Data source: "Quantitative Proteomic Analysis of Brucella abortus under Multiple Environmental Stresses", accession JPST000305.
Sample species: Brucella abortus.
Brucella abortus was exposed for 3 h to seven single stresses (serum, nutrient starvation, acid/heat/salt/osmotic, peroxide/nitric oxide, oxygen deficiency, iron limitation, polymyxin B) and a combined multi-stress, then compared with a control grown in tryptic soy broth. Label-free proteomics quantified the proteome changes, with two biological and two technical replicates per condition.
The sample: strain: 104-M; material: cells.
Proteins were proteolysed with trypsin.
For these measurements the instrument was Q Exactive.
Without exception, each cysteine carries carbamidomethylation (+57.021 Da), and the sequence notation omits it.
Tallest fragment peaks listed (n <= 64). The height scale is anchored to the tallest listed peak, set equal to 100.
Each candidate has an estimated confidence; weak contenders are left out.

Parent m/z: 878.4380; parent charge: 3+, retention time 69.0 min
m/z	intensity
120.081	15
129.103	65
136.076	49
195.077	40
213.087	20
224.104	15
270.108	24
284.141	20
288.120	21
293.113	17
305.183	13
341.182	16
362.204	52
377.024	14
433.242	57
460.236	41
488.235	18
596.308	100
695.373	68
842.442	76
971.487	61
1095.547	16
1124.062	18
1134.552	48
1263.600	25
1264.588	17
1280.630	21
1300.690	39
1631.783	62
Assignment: ETGVGPWFKPVTAEYEFVYAGTGK (near certain, 99%)
Theoretical neutral mass: 2632.2850 Da
Error: +2.7 ppm
Cleavages seen: 13 of 23
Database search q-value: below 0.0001
From protein: UPF0423 protein BruAb2_0820 (BruAb2_0820, Q577H1)
Position in protein: 155-178
Taxon: Brucella abortus
Order not shown by the fragments: E1-G3, P6-K9, P10-A13, T22-K24
Assignments: imm. F = 120.08, y1-H2O = 129.10, imm. Y = 136.08, b2-H2O = 213.09, b3-H2O = 270.11, PW internal = 284.14, b3 = 288.12, EY internal = 293.11, y3 = 305.18, y4 = 362.20, y5 = 433.24, y6 = 596.31, y7 = 695.37, y8 = 842.44, y9 = 971.49, y19 2+ = 1095.55, y20 2+ = 1124.06, y10 = 1134.55, y11 = 1263.60, y15 = 1631.78